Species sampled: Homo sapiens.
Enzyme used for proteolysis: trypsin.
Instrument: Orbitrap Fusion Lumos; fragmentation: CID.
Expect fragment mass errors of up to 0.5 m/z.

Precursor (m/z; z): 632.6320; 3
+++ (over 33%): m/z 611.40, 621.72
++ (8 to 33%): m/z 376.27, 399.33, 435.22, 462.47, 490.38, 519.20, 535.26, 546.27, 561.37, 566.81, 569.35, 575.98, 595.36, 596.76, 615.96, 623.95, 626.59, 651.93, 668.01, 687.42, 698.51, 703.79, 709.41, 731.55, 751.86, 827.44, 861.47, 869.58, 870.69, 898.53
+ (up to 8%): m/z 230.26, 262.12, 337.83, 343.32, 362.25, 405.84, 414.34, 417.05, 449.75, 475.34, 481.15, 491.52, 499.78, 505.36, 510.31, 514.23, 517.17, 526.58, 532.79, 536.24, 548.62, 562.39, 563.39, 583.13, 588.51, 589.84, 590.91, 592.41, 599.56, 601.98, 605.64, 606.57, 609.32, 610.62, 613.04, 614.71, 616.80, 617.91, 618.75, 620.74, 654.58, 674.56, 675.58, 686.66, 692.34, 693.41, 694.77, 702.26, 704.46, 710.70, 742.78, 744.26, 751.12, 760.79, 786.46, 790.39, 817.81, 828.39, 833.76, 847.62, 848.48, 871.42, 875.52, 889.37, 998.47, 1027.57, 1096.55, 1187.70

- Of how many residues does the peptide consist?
  Length: 13 residues.

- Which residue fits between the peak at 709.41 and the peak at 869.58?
  The interval measures 160.17 and matches cysteine (C) with carbamidomethylation, residue mass 160.03.

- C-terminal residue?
  R, that is, arginine.

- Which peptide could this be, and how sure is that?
  [TMT6plex]-LPEEEAEC[Carbamidomethyl]YFHSR
Confidence: 99%

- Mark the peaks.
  {"262.12": "y2", "399.33": "y3", "546.27": "y4", "709.41": "y5", "869.58": "y6", "435.22": "y6^2", "998.47": "y7", "499.78": "y7^2", "535.26": "y8^2", "343.32": "b1", "569.35": "b3", "698.51": "b4", "827.44": "b5", "898.53": "b6", "1027.57": "b7", "1187.70": "b8", "861.47": "b12^2", "828.39": "b5+i", "870.69": "y6+i"}

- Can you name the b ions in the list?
  b1, b3, b4, b5, b6, b7, b8 and b12.

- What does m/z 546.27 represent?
  mz=546.27; ion=y4; description=the last 4 residues (FHSR), charge 1+

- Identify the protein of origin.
  Pyridoxine-5'-phosphate oxidase (PNPO, Q9NVS9), residues 149 to 161.

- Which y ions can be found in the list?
  y2, y3, y4, y5, y6, y7 and y8.